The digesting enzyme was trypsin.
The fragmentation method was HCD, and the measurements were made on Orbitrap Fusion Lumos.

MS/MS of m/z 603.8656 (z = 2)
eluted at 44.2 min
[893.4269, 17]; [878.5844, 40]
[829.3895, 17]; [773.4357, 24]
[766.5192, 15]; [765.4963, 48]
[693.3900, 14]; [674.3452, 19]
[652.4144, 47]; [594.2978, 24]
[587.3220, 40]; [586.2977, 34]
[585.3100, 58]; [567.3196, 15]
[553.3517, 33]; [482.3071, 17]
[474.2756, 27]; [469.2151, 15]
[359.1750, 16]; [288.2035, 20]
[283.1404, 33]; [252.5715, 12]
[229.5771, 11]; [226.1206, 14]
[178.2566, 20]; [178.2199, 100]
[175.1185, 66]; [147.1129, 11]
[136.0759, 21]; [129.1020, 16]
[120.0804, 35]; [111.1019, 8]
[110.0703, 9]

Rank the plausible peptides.
GDGVILVAPPLR
Conf.: 0.99

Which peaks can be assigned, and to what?
| m/z | ion |
|---|---|
| 175.1185 | y1 |
| 288.2035 | y2 |
| 482.3071 | y4 |
| 553.3517 | y5 |
| 652.4144 | y6 |
| 765.4963 | y7 |
| 878.5844 | y8 |